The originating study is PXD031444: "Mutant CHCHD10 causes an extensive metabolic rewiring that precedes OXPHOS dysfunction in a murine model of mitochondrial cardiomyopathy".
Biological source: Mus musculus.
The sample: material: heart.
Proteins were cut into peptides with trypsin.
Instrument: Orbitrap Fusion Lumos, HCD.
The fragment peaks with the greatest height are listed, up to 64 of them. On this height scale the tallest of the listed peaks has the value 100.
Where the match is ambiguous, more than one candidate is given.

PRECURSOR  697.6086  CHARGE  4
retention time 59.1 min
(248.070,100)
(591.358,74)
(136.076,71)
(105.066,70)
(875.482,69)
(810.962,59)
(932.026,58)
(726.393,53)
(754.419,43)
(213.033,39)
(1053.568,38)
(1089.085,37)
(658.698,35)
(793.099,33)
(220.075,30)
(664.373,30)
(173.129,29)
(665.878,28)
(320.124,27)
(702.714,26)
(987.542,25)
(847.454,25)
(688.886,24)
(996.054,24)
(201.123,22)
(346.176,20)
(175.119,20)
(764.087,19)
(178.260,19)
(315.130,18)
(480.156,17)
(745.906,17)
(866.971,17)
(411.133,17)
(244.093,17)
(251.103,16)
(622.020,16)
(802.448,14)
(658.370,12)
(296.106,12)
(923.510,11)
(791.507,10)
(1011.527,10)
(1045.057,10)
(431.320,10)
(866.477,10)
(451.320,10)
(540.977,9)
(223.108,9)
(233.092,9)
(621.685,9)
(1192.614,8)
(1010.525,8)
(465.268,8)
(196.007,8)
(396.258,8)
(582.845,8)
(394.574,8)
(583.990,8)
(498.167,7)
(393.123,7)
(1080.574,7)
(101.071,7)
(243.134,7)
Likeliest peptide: SC(+57.02)YSLADQLELNPDFSRPSK(+304.21)R - high
Calculated monoisotopic mass: 2786.3982 Da | Error: +2.5 ppm | Backbone bonds with an ion: 14 of 20 | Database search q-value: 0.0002 | Protein: Glycogen debranching enzyme (Agl, F8VPN4) | Protein positions: 171-191 | Taxon: Mus musculus | Precursor neutral mass: 2786.405 Da | Order not fixed by the main ion series: S1-C2, P13-D14, F15-R17, P18-K20
Labelled peaks:
(248.070,100) (b2)
(591.358,74) (y7 2+)
(136.076,71) (Y immonium)
(105.066,70) (none)
(875.482,69) (y12 2+)
(810.962,59) (y11 2+)
(932.026,58) (y13 2+)
(726.393,53) (y16 3+)
(754.419,43) (y10 2+)
(213.033,39) (none)
(1053.568,38) (y15 2+)
(1089.085,37) (y16 2+)
(658.698,35) (none)
(793.099,33) (y18 3+)
(220.075,30) (a2)
(664.373,30) (y14 3+)
(173.129,29) (int SL-CO)
(665.878,28) (none)
(320.124,27) (none)
(702.714,26) (y15 3+)
(987.542,25) (y14-NH3 2+)
(847.454,25) (y19 3+)
(688.886,24) (y9-NH3 2+)
(996.054,24) (y14 2+)
(201.123,22) (int SL)
(346.176,20) (none)
(175.119,20) (y1)
(764.087,19) (y17 3+)
(178.260,19) (none)
(315.130,18) (int ADQ)
(480.156,17) (b4-H2O)
(745.906,17) (y10-NH3 2+)
(866.971,17) (y12-NH3 2+)
(411.133,17) (b3)
(244.093,17) (int DQ)
(251.103,16) (int YS)
(622.020,16) (y13 3+ isotope)
(802.448,14) (y11-NH3 2+)
(658.370,12) (none)
(296.106,12) (none)
(923.510,11) (y13-NH3 2+)
(791.507,10) (y4)
(1011.527,10) (none)
(1045.057,10) (y15-NH3 2+)
(431.320,10) (none)
(866.477,10) (y12-H2O 2+)
(451.320,10) (none)
(540.977,9) (y11 3+)
(223.108,9) (int YS-CO)
(233.092,9) (int YS-H2O)
(621.685,9) (y13 3+)
(1192.614,8) (none)
(1010.525,8) (none)
(465.268,8) (y9 3+)
(196.007,8) (none)
(396.258,8) (y4 2+)
(582.845,8) (y7-NH3 2+)
(394.574,8) (y7 3+)
(583.990,8) (y12 3+)
(498.167,7) (b4)
(393.123,7) (b3-H2O)
(1080.574,7) (y16-NH3 2+)
(101.071,7) (Q immonium)
(243.134,7) (int LE)